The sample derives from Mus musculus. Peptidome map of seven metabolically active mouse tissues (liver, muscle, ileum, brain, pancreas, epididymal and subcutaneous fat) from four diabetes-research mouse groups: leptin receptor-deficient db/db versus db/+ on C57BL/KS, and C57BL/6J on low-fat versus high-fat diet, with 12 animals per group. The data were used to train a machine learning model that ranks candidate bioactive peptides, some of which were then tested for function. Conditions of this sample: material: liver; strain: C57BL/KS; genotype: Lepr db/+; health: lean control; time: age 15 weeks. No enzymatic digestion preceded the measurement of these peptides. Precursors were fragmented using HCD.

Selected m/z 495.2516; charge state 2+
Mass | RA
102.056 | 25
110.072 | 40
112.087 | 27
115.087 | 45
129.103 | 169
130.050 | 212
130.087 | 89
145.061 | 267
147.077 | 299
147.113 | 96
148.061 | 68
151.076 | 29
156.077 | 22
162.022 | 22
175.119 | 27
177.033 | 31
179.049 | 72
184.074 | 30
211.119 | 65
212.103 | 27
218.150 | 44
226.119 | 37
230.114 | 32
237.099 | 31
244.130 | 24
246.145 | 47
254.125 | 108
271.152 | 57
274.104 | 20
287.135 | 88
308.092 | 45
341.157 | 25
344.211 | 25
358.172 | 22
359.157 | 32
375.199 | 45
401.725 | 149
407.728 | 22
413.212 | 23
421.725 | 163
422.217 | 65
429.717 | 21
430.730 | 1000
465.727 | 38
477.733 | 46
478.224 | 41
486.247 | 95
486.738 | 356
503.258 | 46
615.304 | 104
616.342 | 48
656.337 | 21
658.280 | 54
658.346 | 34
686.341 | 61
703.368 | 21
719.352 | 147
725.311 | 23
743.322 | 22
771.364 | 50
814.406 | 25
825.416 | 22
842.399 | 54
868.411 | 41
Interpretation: NRCLQARE (confident)
Explained intensity: 35%; Bonds covered: 6 of 7; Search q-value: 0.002; Precursor neutral mass: 988.489 Da; Order taken from the database: N1-R2
Peaks accounted for: 148.061 -> y1; 375.199 -> y3; 503.258 -> y4; 616.342 -> y5; 719.352 -> y6; 271.152 -> b2; 615.304 -> b5; 686.341 -> b6; 421.725 -> b7++; 130.050 -> y1-H2O; 287.135 -> y2-NH3; 358.172 -> y3-NH3; 429.717 -> y7-NH3++; 254.125 -> b2-NH3; 825.416 -> b7-NH3; 413.212 -> b7-NH3++; 658.346 -> a6; 486.247 -> p-H2O++; 486.738 -> p-NH3++; 102.056 -> immonium E; 112.087 -> immonium R-NH3